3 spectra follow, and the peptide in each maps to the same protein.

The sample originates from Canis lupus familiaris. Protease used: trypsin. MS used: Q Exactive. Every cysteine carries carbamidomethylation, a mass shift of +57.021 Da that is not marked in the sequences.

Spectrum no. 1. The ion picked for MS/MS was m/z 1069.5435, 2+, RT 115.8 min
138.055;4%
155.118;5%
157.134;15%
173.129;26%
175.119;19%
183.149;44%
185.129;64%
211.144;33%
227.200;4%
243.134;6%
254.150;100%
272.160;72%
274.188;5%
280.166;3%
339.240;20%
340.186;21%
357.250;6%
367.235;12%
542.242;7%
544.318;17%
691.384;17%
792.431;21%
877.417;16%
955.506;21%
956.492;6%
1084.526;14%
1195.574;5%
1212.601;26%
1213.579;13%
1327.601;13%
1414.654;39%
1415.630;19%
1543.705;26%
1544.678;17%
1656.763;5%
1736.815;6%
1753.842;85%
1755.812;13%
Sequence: LASIPLESDQEYTFGNVVR
Certainty: 99%
Alternative assignments: -
Matched peaks:
157.134: a2
175.119: y1
183.149: int. IP-CO
185.129: b2
211.144: int. IP
243.134: int. LE
254.150: b3-H2O
272.160: b3
274.188: y2
340.186: int. PLE
367.235: b4-H2O
542.242: int. PLESD
544.318: y5
691.384: y6
792.431: y7
877.417: y15++
955.506: y8
1084.526: y9
1195.574: y10-NH3
1212.601: y10
1414.654: y12
1543.705: y13
1656.763: y14
1736.815: y15-NH3
1753.842: y15

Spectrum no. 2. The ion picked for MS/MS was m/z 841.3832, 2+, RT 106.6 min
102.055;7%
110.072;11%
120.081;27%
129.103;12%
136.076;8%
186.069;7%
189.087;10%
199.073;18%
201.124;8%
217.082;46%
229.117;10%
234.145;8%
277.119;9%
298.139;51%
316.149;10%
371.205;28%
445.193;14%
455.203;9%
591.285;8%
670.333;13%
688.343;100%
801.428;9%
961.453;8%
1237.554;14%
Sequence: DTVEFECIPGYHSK
Certainty: 99%
Alternative assignments: -
Matched peaks:
102.055: imm(E)
110.072: imm(H)
120.081: imm(F)
129.103: y1-H2O
136.076: imm(Y)
189.087: a2
199.073: b2-H2O
201.124: int. TV
217.082: b2
229.117: int. VE
234.145: y2
277.119: int. EF
298.139: b3-H2O
316.149: b3
371.205: y3
445.193: b4
455.203: int. PGYH
591.285: y5
670.333: y6-H2O
688.343: y6
801.428: y7
961.453: y8
1237.554: y10

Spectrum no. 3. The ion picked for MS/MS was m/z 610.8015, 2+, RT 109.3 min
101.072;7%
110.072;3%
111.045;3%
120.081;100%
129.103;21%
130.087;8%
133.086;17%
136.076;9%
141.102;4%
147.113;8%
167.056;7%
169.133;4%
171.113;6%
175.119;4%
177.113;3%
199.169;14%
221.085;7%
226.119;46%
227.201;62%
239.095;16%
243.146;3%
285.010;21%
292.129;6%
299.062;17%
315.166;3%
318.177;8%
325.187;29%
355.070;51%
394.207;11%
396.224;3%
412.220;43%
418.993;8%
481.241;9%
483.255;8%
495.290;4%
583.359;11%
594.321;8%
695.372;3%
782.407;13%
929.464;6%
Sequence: SGFFSTIYGNK
Certainty: 99%
Alternative assignments: -
Matched peaks:
120.081: imm(F)
129.103: y1-H2O
130.087: y1-NH3
136.076: imm(Y)
147.113: y1
243.146: y2-H2O
292.129: b3
318.177: y3
481.241: y4
594.321: y5
695.372: y6
782.407: y7
929.464: y8

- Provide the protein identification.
  Complement factor H (CFH, A0A8C0S2A6).

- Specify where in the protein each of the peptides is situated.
  LASIPLESDQEYTFGNVVR (157-175), SGFFSTIYGNK (296-306), DTVEFECIPGYHSK (1199-1212).

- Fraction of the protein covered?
  44/1233 residues (4%).